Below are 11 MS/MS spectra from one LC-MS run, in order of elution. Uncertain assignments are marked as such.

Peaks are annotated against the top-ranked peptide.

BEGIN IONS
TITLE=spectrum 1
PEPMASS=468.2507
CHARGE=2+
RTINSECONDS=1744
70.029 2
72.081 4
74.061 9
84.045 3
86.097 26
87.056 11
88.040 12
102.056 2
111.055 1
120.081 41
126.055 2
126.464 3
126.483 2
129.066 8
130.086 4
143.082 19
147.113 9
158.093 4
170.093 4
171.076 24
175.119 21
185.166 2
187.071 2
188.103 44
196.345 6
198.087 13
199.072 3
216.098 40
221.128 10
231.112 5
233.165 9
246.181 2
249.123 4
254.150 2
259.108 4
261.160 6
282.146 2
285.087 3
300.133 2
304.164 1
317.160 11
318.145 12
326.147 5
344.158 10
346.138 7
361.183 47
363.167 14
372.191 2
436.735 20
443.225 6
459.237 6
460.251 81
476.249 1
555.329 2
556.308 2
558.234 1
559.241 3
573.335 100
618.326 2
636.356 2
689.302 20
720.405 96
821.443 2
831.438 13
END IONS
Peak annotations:
mz,ion
175.119,y1 +R
304.164,y2 +E
361.183,y3 +G
460.251,y4 +V
573.335,y5 +L
720.405,y6 +F
216.098,b2 +NT
363.167,b3 +F
476.249,b4 +L
158.093,y1-NH3
344.158,y3-NH3
443.225,y4-NH3
555.329,y5-H2O
556.308,y5-NH3
198.087,b2-H2O
199.072,b2-NH3
346.138,b3-NH3
87.056,a1
188.103,a2
187.071,int(GE)
221.128,int(TF-CO)
231.112,int(TF-H2O)
233.165,int(FL-CO)
249.123,int(TF)
261.160,int(FL)
72.081,immonium V
74.061,immonium T
84.045,immonium E-H2O
86.097,immonium L/I
102.056,immonium E
120.081,immonium F
Peptide call: NTFLVGER, confident
Mods: none; Taxon: Sordaria macrospora; Stretches of unproven order: N1-T2

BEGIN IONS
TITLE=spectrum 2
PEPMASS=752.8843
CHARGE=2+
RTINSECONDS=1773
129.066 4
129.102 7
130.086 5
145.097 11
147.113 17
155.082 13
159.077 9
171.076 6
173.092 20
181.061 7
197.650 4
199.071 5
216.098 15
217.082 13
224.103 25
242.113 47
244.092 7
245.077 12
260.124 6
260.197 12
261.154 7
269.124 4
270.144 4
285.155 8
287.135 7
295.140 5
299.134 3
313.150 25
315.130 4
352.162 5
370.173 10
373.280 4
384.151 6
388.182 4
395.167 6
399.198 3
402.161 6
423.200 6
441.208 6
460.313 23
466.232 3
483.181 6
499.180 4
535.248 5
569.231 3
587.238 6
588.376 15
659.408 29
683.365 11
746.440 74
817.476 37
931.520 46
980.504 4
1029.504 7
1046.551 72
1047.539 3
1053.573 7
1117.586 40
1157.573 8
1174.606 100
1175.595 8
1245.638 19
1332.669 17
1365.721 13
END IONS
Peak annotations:
mz,ion
147.113,y1 +K
260.197,y2 +L
373.280,y3 +L
460.313,y4 +S
588.376,y5 +Q
659.408,y6 +A
746.440,y7 +S
817.476,y8 +A
931.520,y9 +N
1046.551,y10 +N[+0.9840]
1117.586,y11 +A
1174.606,y12 +G
1245.638,y13 +A
1332.669,y14 +S
173.092,b2 +AT
260.124,b3 +S
388.182,b5 +AG
129.102,y1-H2O
130.086,y1-NH3
1157.573,y12-NH3
155.082,b2-H2O
242.113,b3-H2O
313.150,b4-H2O
370.173,b5-H2O
441.208,b6-H2O
145.097,a2
129.066,int(AG)
159.077,int(SA)
216.098,int(QS)
244.092,int(GAN[+0.9840])
269.124,int(SAQ-H2O)
287.135,int(SAQ)
315.130,int(AGAN[+0.9840])
Peptide call: ATSAGAN[+0.9840]NASAQSLLK, confident
Mods: deamidation on N7; Taxon: Sordaria macrospora; Stretches of unproven order: A1-T2

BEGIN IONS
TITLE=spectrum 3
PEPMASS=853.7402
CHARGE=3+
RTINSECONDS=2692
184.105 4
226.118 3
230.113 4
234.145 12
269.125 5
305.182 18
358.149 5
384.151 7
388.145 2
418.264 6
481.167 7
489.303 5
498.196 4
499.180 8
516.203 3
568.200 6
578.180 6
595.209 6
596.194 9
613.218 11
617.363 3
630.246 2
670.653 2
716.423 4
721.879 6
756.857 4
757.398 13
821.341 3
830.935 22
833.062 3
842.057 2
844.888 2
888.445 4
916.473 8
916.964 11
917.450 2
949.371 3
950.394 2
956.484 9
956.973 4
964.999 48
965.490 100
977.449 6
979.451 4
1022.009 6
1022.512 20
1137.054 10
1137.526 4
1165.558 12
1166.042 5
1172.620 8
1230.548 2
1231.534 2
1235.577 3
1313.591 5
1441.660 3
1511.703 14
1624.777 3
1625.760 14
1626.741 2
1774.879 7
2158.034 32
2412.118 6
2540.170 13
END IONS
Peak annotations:
mz,ion
234.145,y2 +SK
305.182,y3 +A
418.264,y4 +I
489.303,y5 +A
617.363,y6 +Q
716.423,y7 +V
1172.620,y11
721.879,y13++ +NR
757.398,y14++ +A
830.935,y15++ +F
888.445,y16++ +N[+0.9840]
916.964,y17++ +G
965.490,y18++ +P
1022.512,y19++ +N
1137.054,y21++ +ND
1165.558,y22++ +G
230.113,b3 +AGT
516.203,b6 +GND
630.246,b7 +N
956.484,y18-H2O++
956.973,y18-NH3++
1235.577,y24-H2O++
269.125,b4-H2O
384.151,b5-NH3
498.196,b6-H2O
499.180,b6-NH3
613.218,b7-NH3
388.145,int(TGND)
Peptide call: AGTGNDNPGN[+0.9840]FANRPTEEVQAIASK, confident
Mods: deamidation on N10; Taxon: Sordaria macrospora; Stretches of unproven order: A1-T3, N5-D6, N13-R14, P15-E18, S24-K25

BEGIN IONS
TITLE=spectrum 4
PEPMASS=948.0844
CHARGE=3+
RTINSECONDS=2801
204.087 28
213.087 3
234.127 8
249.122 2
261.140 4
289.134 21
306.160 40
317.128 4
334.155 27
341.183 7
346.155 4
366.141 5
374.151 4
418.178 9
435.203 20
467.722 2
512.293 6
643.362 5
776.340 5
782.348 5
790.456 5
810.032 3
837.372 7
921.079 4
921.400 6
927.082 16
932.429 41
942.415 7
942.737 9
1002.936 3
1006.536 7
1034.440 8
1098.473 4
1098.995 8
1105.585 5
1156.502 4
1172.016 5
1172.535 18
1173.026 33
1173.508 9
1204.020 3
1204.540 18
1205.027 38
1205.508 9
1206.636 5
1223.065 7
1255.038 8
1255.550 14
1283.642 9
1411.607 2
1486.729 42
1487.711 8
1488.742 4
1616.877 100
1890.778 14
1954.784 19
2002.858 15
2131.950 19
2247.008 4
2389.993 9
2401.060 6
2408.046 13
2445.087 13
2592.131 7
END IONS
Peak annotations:
mz,ion
643.362,y5
932.429,y7 +C[+57.0215]E
776.340,y12++
1954.784,y15 +NC[+57.0215]E
1034.440,y16++ +L
1098.473,y17++ +K
2408.046,y19 +PD
1204.540,y19++
1255.038,y20++ +T
334.155,b2 +WF
435.203,b3 +T
512.293,y4-NH3
1890.778,y15-CH4SO
2131.950,y17-CH4SO
2389.993,y19-H2O
2445.087,y20-CH4SO
2592.131,y21-CH4SO
306.160,a2
942.415,precursor-NH3+++
341.183,int(PDK)
1255.550,y20++ iso1
Peptide call: WFTPDKLNC[+57.0215]EN[+0.9840]EM[+15.9949]LDC[+57.0215]ENPTRR, likely / WFTPDKLN[+0.9840]C[+57.0215]ENEM[+15.9949]LDC[+57.0215]ENPTRR, unlikely
The site of the modification is ambiguous.

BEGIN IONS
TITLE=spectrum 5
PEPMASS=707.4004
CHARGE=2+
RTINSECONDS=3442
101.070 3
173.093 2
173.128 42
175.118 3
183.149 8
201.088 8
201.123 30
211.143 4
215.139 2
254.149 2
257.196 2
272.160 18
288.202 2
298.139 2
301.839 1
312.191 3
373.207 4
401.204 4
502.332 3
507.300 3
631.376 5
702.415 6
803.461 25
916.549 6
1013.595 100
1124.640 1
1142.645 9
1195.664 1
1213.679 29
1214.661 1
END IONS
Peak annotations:
mz,ion
175.118,y1 +R
288.202,y2 +L
502.332,y4 +TI
631.376,y5 +E
702.415,y6 +A
803.461,y7 +T
916.549,y8 +I
1013.595,y9 +P
507.300,y9++
1142.645,y10 +E
1213.679,y11 +A
201.123,b2 +TV
272.160,b3 +A
401.204,b4 +E
1124.640,y10-H2O
1195.664,y11-H2O
254.149,b3-H2O
173.128,a2
373.207,a4
173.093,int(TA)
183.149,int(PI-CO)
201.088,int(AE)
211.143,int(PI)
215.139,int(IT)
298.139,int(AEP)
312.191,int(PIT)
Peptide call: TVAEPITAETILR, confident
Mods: none; Taxon: Sordaria macrospora; Stretches of unproven order: T1-V2, T10-I11

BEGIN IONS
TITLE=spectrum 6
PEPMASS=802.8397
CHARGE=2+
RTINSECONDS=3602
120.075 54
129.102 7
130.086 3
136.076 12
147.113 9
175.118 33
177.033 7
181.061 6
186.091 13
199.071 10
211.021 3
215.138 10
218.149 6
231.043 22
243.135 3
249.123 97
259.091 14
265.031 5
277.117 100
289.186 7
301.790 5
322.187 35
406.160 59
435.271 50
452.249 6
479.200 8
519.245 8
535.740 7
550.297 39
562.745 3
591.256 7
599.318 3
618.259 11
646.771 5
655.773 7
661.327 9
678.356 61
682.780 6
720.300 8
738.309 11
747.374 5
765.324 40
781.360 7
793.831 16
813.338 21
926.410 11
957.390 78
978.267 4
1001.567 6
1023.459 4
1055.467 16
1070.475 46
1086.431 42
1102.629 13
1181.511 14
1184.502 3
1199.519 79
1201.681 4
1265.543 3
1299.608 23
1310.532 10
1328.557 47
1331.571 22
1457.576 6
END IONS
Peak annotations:
mz,ion
175.118,y1 +R
322.187,y2 +F
435.271,y3 +L
550.297,y4 +D
678.356,y5 +Q
1086.431,y6 +C[+305.0682]
1199.519,y7 +L
1328.557,y8 +E
277.117,b2 +FE
406.160,b3 +E
519.245,b4 +L
661.327,y5-NH3
1181.511,y7-H2O
591.256,y7-H2O++
655.773,y8-H2O++
720.300,y9-H2O++
249.123,a2
793.831,precursor-H2O++
215.138,int(EL-CO)
243.135,int(EL)
259.091,int(EE)
Peptide call: FEELC[+305.0682]QDLFR, probable
Mods: glutathionylation on C5; Taxon: Sordaria macrospora; Stretches of unproven order: F1-E2

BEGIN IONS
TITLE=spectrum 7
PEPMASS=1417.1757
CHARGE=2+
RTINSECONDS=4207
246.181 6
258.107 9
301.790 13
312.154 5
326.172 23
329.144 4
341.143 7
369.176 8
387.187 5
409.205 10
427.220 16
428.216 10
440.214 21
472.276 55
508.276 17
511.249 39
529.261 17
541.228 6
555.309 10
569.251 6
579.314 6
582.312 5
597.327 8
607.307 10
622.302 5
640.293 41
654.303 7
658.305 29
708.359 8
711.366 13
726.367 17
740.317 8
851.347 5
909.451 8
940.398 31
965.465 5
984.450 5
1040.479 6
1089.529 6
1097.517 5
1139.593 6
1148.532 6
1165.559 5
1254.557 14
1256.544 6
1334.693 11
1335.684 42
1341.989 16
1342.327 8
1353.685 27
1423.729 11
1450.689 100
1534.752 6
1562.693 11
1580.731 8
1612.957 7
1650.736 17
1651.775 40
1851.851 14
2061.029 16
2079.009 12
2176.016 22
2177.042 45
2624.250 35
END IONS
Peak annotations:
mz,ion
246.181,y2 +VK
472.276,y4 +PE
740.317,y6 +ST[+79.9663]
940.398,y8 +AE
1254.557,y11 +SQV
1450.689,y13 +PV
1650.736,y15 +AE
2079.009,y19
2176.016,y20 +P
387.187,b4
529.261,b6 +AA
658.305,b7 +E
555.309,y5-H3PO4
851.347,y7-H2O
1562.693,y14-NH3
1139.593,y22-H3PO4++
369.176,b4-H2O
440.214,b5-H2O
511.249,b6-H2O
640.293,b7-H2O
965.465,b10-H2O
1165.559,b12-H2O
258.107,int(ADA)
326.172,int(EPV)
329.144,int(ADAA)
427.220,int(PVET)
428.216,int(QVAE)
597.327,int(PVETVA)
Peptide call: TVADAAEPVETVAEPVSQVAEST[+79.9663]PEVK, probable / TVADAAEPVETVAEPVSQVAES[+79.9663]TPEVK, unlikely
The site of the modification is ambiguous.
Mods: phosphorylation on T23; Taxon: Sordaria macrospora; Stretches of unproven order: T1-D4, V9-V12, A13-E14, P15-V16, S17-V19, A20-E21, S22-T23, P24-E25, V26-K27

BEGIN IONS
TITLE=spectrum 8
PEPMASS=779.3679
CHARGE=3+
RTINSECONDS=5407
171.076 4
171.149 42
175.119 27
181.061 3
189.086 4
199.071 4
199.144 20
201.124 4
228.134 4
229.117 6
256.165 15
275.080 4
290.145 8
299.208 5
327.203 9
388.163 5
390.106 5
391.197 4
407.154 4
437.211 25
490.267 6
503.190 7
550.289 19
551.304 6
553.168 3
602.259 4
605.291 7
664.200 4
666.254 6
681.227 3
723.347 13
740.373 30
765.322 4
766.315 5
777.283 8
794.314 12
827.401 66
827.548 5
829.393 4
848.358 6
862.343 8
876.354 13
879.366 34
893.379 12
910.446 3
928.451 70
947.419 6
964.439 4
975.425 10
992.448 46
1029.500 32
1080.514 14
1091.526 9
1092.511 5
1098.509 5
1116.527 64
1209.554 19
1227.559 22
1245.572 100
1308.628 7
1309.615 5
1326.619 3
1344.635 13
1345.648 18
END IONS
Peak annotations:
mz,ion
175.119,y1 +R
290.145,y2 +D
437.211,y3 +F
740.373,y5 +W[+3.9949]L
827.401,y6 +S
928.451,y7 +T
1029.500,y8 +T
1116.527,y9 +S
1245.572,y10 +E
1344.635,y11 +V
199.144,b2 +VV
256.165,b3 +G
327.203,b4 +A
490.267,b5 +Y
605.291,b6 +D
765.322,b7 +C[+57.0215]
879.366,b8 +N
992.448,b9 +L
1091.526,b10 +V
723.347,y5-NH3
910.446,y7-H2O
1098.509,y9-H2O
1227.559,y10-H2O
1326.619,y11-H2O
862.343,b8-NH3
975.425,b9-NH3
171.149,a2
299.208,a4
171.076,int(ST-H2O)
189.086,int(ST)
201.124,int(VE-CO)
228.134,int(NL)
229.117,int(VE)
275.080,int(C[+57.0215]N)
388.163,int(C[+57.0215]NL)
390.106,int(DC[+57.0215]N)
391.197,int(SW[+3.9949]L)
407.154,int(GAYD)
503.190,int(DC[+57.0215]NL)
553.168,int(YDC[+57.0215]N)
1345.648,y11 iso1
Peptide call: VVGAYDC[+57.0215]NLVESTTSW[+3.9949]LFDR, probable
Mods: carbamidomethylation on C7 and oxidation to kynurenine on W16; Taxon: Sordaria macrospora; Stretches of unproven order: W16-L17

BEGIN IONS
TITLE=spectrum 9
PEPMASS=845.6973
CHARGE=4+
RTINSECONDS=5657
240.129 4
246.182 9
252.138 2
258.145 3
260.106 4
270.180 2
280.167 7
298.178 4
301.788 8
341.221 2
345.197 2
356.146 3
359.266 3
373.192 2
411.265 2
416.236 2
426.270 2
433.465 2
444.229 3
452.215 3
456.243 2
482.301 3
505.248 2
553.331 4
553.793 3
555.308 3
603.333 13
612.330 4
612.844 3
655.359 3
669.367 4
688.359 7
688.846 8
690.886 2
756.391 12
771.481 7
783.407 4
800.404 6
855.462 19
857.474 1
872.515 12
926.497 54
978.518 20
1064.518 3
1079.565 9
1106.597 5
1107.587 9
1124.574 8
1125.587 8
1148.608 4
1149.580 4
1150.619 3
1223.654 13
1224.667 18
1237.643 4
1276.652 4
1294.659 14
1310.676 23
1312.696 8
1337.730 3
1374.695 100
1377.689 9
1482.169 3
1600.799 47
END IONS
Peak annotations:
mz,ion
246.182,y2 +VK
359.266,y3 +L
771.481,y7
872.515,y8 +T
1148.608,y10 +EM[+15.9949]
1374.695,y12 +PE
800.404,y14++ +PQ
258.145,b2 +KE
756.391,b8
855.462,b9 +V
926.497,b10 +A
1124.574,b12 +PT
1223.654,b13 +V
612.330,b13++
1106.597,b12-H2O
1107.587,b12-NH3
553.793,b12-H2O++
603.333,b13-H2O++
260.106,int(AMG)
270.180,int(GVL)
280.167,int(PTV-H2O)
298.178,int(PTV)
341.221,int(NLL)
356.146,int(PEE)
373.192,int(AMGL)
452.215,int(PQPE)
482.301,int(PTVLA)
1125.587,b12 iso1
1224.667,b13 iso1
Peptide call: KEGGVLGDVAPTVLAAMGLPQPEEM[+15.9949]TGQNLLVK picked at isotope +1, probable
Mods: oxidation on M25; Taxon: Sordaria macrospora; Stretches of unproven order: K1-E2, G3-D8, P11-T12, L14-L19, P20-Q21, P22-E23, E24-M25, G27-L30, V32-K33

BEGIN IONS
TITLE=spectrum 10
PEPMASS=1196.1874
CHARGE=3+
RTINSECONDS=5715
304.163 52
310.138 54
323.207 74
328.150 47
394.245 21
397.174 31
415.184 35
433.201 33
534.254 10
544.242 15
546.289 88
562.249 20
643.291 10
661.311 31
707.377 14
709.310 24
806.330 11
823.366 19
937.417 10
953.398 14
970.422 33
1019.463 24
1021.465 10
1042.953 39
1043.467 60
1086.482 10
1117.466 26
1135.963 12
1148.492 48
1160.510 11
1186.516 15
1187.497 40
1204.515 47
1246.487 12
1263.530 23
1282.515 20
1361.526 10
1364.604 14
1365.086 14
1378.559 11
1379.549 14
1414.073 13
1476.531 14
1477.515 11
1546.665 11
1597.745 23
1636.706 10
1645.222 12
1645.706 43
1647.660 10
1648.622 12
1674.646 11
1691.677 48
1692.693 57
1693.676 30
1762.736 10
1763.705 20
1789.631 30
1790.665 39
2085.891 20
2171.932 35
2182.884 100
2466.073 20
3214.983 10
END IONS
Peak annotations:
mz,ion
304.163,y2 +ER
433.201,y3 +E
546.289,y4 +I
661.311,y5 +D
1246.487,y10
1361.526,y11 +D
1476.531,y12 +D
1789.631,y15 +PTD
2085.891,y18 +PKA
2182.884,y19 +P
1282.515,y22++ +FFS
1645.222,y28++
1019.463,y9-H3PO4
1148.492,y10-H3PO4
1263.530,y11-H3PO4
1378.559,y12-H3PO4
1691.677,y15-H3PO4
1762.736,y16-H3PO4
1042.953,y19-H3PO4++
2171.932,y20-H3PO4
1086.482,y20-H3PO4++
2466.073,y22-H3PO4
1636.706,y28-NH3++
310.138,int(PTE-H2O)
323.207,int(PPK)
328.150,int(PTE)
394.245,int(PPKA)
415.184,int(PTES)
562.249,int(PTESF)
1692.693,y15-H3PO4 iso1
Peptide call: TVPTESFFNFFSPPKAPTDDDES[+79.9663]TTSDIEER, unlikely / TVPTESFFNFFSPPKAPTDDDEST[+79.9663]TSDIEER, unlikely / TVPTESFFNFFSPPKAPTDDDESTT[+79.9663]SDIEER, unlikely / TVPTESFFNFFSPPKAPTDDDESTTS[+79.9663]DIEER, unlikely
The site of the modification is ambiguous.
Taxon: Sordaria macrospora

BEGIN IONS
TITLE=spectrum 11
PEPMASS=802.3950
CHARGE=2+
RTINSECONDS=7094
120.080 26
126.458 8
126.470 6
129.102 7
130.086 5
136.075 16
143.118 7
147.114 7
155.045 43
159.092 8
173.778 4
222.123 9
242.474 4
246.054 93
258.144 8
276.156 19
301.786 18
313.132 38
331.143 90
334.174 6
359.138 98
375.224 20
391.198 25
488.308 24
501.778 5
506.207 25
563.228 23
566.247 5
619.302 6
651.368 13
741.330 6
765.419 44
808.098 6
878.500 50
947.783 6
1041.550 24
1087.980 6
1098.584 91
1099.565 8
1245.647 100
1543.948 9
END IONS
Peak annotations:
mz,ion
147.114,y1 +K
276.156,y2 +E
375.224,y3 +V
488.308,y4 +L
651.368,y5 +Y
765.419,y6 +N
878.500,y7 +I
1041.550,y8 +Y
1098.584,y9 +G
1245.647,y10 +F
246.054,b2 +[+27.9949]-C[+57.0215]G
359.138,b3 +I
506.207,b4 +F
563.228,b5 +G
129.102,y1-H2O
130.086,y1-NH3
258.144,y2-H2O
331.143,a3
334.174,int(GYI)
391.198,int(YIN)
120.080,immonium F
136.075,immonium Y
Peptide call: [+27.9949]-C[+57.0215]GIFGYINYLVEK, probable
Mods: formylation on the N-terminus and carbamidomethylation on C1; Taxon: Sordaria macrospora; Stretches of unproven order: C1-G2

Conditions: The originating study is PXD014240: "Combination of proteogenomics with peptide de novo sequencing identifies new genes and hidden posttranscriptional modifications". Species of origin: Sordaria macrospora. The sample: strain: R19027 (wild type); genotype: wild type; genome: PRJNA391581; material: mycelium; time: 7 days; medium: BMM liquid medium; method: trypsin digestion, pH 8. The proteins had been digested by trypsin.